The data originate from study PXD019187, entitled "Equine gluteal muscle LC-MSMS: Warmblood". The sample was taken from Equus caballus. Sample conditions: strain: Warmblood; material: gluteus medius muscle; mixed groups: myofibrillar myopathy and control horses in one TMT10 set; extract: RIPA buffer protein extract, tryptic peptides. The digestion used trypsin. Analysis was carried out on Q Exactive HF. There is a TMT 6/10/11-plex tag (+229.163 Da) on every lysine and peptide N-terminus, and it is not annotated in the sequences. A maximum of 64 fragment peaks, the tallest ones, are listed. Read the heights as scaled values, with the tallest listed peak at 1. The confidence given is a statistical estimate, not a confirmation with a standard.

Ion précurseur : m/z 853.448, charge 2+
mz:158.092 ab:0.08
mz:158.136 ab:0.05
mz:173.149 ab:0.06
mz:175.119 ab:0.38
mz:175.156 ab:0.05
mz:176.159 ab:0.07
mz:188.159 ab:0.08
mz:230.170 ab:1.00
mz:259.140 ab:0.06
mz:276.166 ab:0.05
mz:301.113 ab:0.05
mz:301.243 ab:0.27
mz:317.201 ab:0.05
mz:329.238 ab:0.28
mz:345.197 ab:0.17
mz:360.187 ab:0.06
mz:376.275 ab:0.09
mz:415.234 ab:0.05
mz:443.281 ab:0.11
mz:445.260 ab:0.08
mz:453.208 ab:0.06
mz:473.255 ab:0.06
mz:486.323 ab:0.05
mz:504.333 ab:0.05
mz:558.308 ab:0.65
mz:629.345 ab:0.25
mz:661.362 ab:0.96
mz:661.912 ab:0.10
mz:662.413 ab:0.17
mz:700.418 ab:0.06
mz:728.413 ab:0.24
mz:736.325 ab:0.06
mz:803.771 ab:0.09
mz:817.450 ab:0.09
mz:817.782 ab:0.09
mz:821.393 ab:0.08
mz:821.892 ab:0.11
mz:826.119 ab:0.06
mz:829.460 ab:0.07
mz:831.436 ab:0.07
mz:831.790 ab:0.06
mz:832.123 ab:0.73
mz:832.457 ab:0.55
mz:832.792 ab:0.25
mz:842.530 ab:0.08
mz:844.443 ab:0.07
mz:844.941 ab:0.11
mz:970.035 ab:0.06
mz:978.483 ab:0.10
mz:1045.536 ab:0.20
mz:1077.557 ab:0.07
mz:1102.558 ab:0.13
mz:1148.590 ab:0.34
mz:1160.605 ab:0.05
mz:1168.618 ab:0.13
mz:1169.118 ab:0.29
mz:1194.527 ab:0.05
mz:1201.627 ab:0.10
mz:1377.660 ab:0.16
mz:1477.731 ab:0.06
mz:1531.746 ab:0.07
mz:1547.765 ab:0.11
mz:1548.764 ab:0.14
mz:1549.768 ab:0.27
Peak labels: y(1) 175.119; y(2) 276.166; y(6) 661.362; y(9) 978.483; y(10) 1077.557; y(11) 1148.590; y(13) 1377.660; b(1) 329.238; b(2) 443.281; b(3) 558.308; b(4) 629.345; b(5) 728.413; b(6) 829.460; b(8) 1045.536; b(9) 1102.558; b(10) 1201.627; y(1)-NH3 158.092; y(2)-NH3 259.140; y(3)-NH3 360.187; a(1) 301.243; a(5) 700.418; precursor-H2O++ 844.443; precursor-NH3++ 844.941; internal-NDA 301.113; whole tag 230.170
Peptide candidates:
1) VNDAVTTDGVQTTR	high
Modifications: only the fixed ones; Formula: C67[13C]4H121N20[15N]O27; Theoretical neutral mass: 1704.8845 Da; Explained intensity: 55%; Backbone bonds with an ion: 11 of 13; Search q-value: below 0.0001